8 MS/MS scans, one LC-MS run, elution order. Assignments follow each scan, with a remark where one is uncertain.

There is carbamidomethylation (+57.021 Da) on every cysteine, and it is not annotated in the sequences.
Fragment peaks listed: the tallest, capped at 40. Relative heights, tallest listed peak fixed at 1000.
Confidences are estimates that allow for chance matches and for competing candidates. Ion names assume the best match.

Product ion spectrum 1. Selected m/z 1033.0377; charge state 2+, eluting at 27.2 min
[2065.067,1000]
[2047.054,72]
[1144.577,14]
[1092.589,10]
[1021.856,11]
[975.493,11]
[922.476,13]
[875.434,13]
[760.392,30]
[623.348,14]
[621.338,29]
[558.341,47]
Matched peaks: no ion series assigned
Match: unassigned

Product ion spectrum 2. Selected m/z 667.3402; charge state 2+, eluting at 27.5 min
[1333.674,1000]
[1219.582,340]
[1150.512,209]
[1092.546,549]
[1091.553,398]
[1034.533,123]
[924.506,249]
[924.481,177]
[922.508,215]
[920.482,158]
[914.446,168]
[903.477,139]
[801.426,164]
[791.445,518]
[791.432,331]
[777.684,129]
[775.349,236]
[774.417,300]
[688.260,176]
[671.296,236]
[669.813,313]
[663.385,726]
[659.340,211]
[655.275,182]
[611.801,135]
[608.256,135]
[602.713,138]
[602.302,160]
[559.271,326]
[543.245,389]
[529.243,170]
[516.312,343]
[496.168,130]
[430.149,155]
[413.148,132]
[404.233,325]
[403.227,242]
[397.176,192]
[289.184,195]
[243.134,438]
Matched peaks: no ion series assigned
Match: unknown

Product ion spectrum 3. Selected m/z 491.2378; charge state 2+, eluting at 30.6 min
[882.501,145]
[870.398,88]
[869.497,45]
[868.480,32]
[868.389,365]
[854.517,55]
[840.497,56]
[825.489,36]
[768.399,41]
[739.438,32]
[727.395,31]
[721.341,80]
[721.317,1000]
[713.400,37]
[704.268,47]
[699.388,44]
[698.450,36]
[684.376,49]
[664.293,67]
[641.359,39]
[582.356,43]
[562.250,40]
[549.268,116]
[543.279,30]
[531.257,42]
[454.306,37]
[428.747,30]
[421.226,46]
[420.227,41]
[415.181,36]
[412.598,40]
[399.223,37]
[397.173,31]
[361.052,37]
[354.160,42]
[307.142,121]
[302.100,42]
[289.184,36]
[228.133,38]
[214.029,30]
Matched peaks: no ion series assigned
Match: unidentified

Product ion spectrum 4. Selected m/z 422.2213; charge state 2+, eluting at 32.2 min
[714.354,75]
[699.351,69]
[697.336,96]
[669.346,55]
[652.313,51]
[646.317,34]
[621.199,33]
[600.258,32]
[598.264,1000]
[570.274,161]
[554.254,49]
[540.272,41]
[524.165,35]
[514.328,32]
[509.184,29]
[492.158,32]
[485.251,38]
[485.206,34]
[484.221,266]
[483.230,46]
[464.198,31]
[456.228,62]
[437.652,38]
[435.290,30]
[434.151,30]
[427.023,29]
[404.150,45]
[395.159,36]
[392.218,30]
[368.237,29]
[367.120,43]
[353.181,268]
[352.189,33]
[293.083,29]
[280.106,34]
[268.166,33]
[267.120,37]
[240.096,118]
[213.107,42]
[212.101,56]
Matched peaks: no ion series assigned
Match: no reliable match

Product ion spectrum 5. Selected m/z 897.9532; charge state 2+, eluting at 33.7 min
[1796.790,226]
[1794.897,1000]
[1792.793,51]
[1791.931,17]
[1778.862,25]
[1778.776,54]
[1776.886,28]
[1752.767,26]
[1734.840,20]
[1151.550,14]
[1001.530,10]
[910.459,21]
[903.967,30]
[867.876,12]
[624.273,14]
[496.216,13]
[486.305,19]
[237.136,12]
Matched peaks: no ion series assigned
Match: unassigned

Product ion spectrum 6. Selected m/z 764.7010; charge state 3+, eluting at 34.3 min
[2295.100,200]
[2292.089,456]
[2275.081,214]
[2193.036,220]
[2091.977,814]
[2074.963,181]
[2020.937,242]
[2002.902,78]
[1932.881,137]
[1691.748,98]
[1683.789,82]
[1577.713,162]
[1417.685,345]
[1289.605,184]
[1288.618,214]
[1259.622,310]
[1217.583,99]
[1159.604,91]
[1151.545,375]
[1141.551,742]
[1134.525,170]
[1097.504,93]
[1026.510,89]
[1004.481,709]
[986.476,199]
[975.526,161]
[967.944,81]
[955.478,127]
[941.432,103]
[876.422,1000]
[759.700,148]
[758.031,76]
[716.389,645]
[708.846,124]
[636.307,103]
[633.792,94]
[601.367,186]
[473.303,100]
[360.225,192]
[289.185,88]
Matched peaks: no ion series assigned
Match: unassigned
Some peaks fit a peptide that may have been co-isolated: VTASDRPDLADFQCNGALAAAK (3+, m/z 764.37): y3 289.185, y4 360.225, y7 601.367, b9 955.478, b11 1141.551, b12 1288.618

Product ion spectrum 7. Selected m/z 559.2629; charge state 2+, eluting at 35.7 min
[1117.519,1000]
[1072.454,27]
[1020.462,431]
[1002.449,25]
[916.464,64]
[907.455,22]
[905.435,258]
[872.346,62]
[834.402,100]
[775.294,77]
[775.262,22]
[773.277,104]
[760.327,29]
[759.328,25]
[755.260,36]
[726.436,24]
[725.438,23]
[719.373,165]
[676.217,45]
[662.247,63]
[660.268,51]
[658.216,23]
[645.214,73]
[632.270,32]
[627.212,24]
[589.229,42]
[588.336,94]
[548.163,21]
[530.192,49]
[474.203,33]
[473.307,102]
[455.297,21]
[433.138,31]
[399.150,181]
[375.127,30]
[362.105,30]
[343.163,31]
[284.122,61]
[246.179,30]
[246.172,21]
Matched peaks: no ion series assigned
Match: unknown

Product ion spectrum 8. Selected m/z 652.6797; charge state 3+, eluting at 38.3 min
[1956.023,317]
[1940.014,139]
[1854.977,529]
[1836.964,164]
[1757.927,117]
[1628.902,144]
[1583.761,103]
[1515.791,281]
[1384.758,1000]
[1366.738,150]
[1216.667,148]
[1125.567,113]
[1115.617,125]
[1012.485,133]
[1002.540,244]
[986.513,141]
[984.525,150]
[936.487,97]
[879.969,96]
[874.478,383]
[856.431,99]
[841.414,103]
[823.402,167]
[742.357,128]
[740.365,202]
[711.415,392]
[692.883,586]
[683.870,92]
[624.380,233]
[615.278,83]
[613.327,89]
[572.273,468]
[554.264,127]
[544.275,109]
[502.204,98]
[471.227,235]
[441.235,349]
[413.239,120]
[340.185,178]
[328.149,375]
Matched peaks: no ion series assigned
Match: no peptide assigned

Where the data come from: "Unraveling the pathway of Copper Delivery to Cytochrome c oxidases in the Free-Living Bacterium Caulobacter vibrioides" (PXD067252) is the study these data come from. Taxon: Caulobacter vibrioides NA1000. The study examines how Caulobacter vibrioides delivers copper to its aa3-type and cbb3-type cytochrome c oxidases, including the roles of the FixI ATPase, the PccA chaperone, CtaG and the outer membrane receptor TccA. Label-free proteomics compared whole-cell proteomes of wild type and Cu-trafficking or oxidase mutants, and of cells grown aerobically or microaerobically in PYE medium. Sample conditions: strain: NA1000; material: whole cells. Digested with trypsin. Data were collected on timsTOF Pro.